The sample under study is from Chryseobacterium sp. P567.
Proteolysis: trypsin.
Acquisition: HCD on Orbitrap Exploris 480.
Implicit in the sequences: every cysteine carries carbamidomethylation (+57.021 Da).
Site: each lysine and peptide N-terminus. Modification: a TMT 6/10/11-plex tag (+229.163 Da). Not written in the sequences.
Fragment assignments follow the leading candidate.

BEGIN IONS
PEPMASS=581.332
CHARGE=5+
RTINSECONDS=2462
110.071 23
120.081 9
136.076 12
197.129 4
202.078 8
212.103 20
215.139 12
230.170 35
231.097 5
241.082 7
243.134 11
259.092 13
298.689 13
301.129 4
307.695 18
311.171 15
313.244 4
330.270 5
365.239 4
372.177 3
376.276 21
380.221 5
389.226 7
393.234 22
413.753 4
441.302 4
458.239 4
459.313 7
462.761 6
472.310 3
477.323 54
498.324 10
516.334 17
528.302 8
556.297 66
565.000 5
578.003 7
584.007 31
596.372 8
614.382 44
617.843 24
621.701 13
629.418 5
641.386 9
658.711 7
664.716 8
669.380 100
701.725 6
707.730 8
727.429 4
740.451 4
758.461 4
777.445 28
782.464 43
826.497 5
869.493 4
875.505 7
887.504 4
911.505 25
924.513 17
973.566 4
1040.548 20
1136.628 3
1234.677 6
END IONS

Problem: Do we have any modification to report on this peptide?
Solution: Nope.

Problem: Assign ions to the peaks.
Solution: 376.276 (y1 +K), 477.323 (y2 +T), 614.382 (y3 +H), 307.695 (y3++), 777.445 (y4 +Y), 389.226 (y4++), 924.513 (y5 +F), 462.761 (y5++), 1234.677 (y8 +PNV), 617.843 (y8++), 565.000 (y10+++ +TK), 875.505 (y11++ +G), 584.007 (y11+++), 621.701 (y12+++ +I), 664.716 (y13+++ +E), 707.730 (y14+++ +E), 393.234 (b1 +Y), 556.297 (b2 +Y), 669.380 (b3 +L), 782.464 (b4 +L), 911.505 (b5 +E), 1040.548 (b6 +E), 459.313 (y2-H2O), 596.372 (y3-H2O), 298.689 (y3-H2O++), 380.221 (y4-H2O++), 1136.628 (b15-NH3++), 365.239 (a1), 528.302 (a2), 641.386 (a3), 212.103 (int(PN)), 215.139 (int(LE-CO)), 231.097 (int(EE-CO)), 241.082 (int(EE-H2O)), 243.134 (int(LE)), 259.092 (int(EE)), 301.129 (int(YH)), 311.171 (int(PNV)), 372.177 (int(LEE)), 458.239 (int(PNVF)), 498.324 (int(GTK-H2O)), 516.334 (int(GTK)), 629.418 (int(IGTK)), 110.071 (immonium H), 120.081 (immonium F), 136.076 (immonium Y), 230.170 (whole tag)

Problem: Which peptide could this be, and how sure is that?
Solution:
1. YYLLEEIGTKPNVFYHTK - 99%